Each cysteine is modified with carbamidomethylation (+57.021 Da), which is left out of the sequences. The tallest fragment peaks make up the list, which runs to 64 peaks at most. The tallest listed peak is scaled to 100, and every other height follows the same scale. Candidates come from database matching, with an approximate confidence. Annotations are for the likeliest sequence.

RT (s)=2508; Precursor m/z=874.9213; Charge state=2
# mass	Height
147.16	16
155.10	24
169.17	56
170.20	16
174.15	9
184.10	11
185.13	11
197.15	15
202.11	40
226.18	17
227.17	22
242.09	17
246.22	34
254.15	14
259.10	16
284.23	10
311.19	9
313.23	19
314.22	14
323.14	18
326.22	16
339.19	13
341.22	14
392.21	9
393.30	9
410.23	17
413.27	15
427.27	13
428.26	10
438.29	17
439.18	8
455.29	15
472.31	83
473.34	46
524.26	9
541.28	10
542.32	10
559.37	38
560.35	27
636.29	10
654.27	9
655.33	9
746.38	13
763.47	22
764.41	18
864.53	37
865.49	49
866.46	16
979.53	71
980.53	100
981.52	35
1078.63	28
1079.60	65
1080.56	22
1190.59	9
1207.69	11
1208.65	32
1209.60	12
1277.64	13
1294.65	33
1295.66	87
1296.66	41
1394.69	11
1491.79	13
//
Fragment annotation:
y1 147.16
y2 246.22
y4 472.31
y5 559.37
y7 763.47
y8 864.53
y9 979.53
y10 1078.63
y11 1207.69
y12 1294.65
b2 202.11
b3 259.10
b5 455.29
b12 1190.59
b13 1277.64
y5-H2O 541.28
b2-H2O 184.10
b2-NH3 185.13
b3-NH3 242.09
b4-NH3 339.19
b5-NH3 438.29
b6-H2O 524.26
b7-NH3 654.27
a2 174.15
a5 427.27
precursor-H2O^2 865.49
What it could be:
1. NSGPVSEVN[Deamidated]TGFSPEVK (fairly high, 95%)
Calculated mass: 1747.8265 Da
Precursor mass error: +0.9 ppm
Explained intensity: 41%
Bonds covered: 12 of 16
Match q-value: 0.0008
Species: Mus musculus
Precursor neutral mass: 1747.828 Da
Order not shown by the fragments: N1-S2, P4-V5, G11-F12, P14-E15

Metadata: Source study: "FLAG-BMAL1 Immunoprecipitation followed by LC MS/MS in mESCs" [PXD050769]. The material is from Mus musculus. Sample conditions: strain: embryonic stem cells; material: nuclear extract; genotype: FLAG-BMAL1 expressing; treatment: anti-FLAG immunoprecipitation; extract: anti-FLAG pull-down, on-bead tryptic digest. The digesting enzyme was trypsin. Tandem mass spectra were obtained on LTQ Orbitrap by means of HCD fragmentation. Fragment tolerance: 0.5 m/z.